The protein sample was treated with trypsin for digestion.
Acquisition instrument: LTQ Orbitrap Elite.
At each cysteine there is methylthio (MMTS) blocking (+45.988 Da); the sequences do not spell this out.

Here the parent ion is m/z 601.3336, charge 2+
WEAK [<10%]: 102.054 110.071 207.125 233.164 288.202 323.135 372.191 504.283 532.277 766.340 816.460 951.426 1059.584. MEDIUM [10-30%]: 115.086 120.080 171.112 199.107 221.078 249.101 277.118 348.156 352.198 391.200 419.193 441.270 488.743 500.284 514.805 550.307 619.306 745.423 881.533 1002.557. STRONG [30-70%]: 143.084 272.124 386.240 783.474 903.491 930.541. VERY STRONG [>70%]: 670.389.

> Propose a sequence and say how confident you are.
{"AAEFLAVNPAAK": "very high"}

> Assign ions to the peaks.
386.240 is y4; 500.284 is y5; 670.389 is y7; 783.474 is y8; 930.541 is y9; 1059.584 is y10; 143.084 is b2; 272.124 is b3; 419.193 is b4; 532.277 is b5; 115.086 is a2; 391.200 is a4; 504.283 is a5; 171.112 is internal-AV; 277.118 is internal-EF; 348.156 is internal-AEF; 102.054 is imm(E); 120.080 is imm(F)

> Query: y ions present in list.
y4, y5, y7, y8, y9 and y10.

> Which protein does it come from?
GST N-terminal domain-containing protein (HPBE_LOCUS3884, A0A183FCJ3), residues 46 to 57.

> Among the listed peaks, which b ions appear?
b2, b3, b4 and b5.

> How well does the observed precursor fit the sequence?
Theoretical m/z 601.3324; mass error +2.0 ppm.